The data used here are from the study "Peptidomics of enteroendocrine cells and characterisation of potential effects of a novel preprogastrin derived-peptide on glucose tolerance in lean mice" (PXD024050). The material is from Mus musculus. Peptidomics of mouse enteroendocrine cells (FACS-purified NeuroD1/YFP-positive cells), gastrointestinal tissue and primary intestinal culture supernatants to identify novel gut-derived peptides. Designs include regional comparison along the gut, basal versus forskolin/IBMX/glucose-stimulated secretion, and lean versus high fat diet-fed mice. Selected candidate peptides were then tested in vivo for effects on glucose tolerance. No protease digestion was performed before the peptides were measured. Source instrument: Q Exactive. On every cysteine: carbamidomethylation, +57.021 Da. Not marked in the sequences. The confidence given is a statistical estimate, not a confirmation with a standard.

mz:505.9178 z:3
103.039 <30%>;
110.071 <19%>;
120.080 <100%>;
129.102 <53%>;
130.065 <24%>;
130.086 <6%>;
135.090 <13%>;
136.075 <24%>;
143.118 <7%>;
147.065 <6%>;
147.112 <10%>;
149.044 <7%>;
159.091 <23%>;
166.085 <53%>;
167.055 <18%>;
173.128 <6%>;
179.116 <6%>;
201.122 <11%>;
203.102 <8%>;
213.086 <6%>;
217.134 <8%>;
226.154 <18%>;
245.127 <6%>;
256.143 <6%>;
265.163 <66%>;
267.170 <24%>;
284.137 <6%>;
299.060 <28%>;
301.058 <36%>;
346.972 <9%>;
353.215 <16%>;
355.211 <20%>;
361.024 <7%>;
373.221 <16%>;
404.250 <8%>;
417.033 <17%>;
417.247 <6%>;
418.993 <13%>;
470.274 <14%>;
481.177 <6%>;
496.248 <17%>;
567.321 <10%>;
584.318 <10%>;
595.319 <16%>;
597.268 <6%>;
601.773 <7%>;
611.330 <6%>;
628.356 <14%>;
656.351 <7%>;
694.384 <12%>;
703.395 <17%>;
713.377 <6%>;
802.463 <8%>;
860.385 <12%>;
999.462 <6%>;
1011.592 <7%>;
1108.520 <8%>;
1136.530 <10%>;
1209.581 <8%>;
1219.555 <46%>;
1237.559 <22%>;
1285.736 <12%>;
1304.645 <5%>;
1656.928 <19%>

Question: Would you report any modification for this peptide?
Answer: No modification to report.

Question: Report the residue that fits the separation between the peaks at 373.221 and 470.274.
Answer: The interval measures 97.053 and matches proline (P), residue mass 97.053.

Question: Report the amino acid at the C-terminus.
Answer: Residue: phenylalanine (F).

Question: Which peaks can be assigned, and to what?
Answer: 166.085 [y1] | 860.385 [y8] | 226.154 [b2] | 373.221 [b3] | 470.274 [b4] | 656.351 [b5] | 713.377 [b6] | 999.462 [b9] | 1136.530 [b10] | 1237.559 [b11] | 355.211 [b3-H2O] | 1219.555 [b11-H2O] | 628.356 [a5] | 1108.520 [a10] | 1209.581 [a11] | 110.071 [imm H] | 120.080 [imm F] | 159.091 [imm W]

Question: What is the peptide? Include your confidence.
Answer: {"KPFPWGDGNHTLF": 0.99}

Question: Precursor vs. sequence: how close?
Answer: The calculated m/z equals 505.9175; accordingly, the error equals +0.6 ppm.

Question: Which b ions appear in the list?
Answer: b2, b3, b4, b5, b6, b9, b10 and b11.

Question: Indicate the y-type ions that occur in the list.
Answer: y1 and y8.